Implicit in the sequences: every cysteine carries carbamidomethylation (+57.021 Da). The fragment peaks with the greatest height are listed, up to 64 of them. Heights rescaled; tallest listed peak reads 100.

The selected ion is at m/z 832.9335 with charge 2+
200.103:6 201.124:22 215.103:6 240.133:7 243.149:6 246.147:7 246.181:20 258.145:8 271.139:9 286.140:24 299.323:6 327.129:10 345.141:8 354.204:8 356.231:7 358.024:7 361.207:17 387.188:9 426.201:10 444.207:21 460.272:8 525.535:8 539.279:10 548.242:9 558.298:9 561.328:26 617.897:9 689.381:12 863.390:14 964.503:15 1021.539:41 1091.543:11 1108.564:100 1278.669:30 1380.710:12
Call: GEVTGISGGFAQTVDVK
Probability: 0.99
Modifications: none; Error: +6.4 ppm; Explained intensity: 74%; Backbone bonds with an ion: 11 of 16; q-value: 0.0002; Protein match: Ommochrome-binding protein-like (LOC113515377, A0A6J1WT18); Protein positions: 79-95; Protein's organism: Galleria mellonella
Assignments:
1108.564 y11
1021.539 y10
1278.669 y13
561.328 y5
286.140 b3
201.124 internal-VT
444.207 b5
246.181 y2
361.207 y3
964.503 y9
689.381 y6
1091.543 y11-NH3
539.279 b6-H2O
426.201 b5-H2O
387.188 b4
258.145 a3
460.272 y4
215.103 internal-VD
200.103 internal-AQ

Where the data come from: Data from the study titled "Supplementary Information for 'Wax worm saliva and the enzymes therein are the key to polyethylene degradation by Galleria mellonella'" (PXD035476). The sample is from Galleria mellonella. Sample conditions: material: saliva; time: larva; medium: beeswax. Peptides were generated by digestion with trypsin. Data acquired on Q Exactive HF.